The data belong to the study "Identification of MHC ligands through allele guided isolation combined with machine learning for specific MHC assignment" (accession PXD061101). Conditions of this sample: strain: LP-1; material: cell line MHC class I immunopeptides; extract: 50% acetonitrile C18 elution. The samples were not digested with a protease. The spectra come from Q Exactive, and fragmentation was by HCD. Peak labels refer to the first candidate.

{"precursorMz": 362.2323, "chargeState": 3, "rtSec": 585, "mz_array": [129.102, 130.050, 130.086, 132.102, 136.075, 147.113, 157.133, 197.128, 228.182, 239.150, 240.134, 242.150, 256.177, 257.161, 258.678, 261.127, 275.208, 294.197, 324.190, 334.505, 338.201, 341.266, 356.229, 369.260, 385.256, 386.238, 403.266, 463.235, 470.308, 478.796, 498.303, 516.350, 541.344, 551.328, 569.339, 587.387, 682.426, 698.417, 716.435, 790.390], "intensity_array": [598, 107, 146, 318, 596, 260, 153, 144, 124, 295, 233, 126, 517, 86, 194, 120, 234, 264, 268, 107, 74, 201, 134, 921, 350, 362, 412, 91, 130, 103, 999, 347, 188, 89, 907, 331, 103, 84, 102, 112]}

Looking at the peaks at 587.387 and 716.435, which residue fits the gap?
The gap comes to 129.048. The residue that fits is glutamate (E), residue mass 129.043.

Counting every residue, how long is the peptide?
9 amino acid residues.

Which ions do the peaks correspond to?
147.113 (y1), 275.208 (y2), 403.266 (y3), 516.350 (y4), 258.678 (y4^2+), 587.387 (y5), 294.197 (y5^2+), 716.435 (y6), 256.177 (b2), 369.260 (b3), 498.303 (b4), 569.339 (b5), 682.426 (b6), 129.102 (y1-18), 130.086 (y1-17), 385.256 (y3-18), 386.238 (y3-17), 698.417 (y6-18), 239.150 (b2-17), 551.328 (b5-18), 228.182 (a2), 341.266 (a3), 470.308 (a4), 541.344 (a5), 356.229 (prec-18^3+), 242.150 (int(IQ)), 257.161 (int(QK))

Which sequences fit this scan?
1. RVLEAIQKK (prob. 0.99)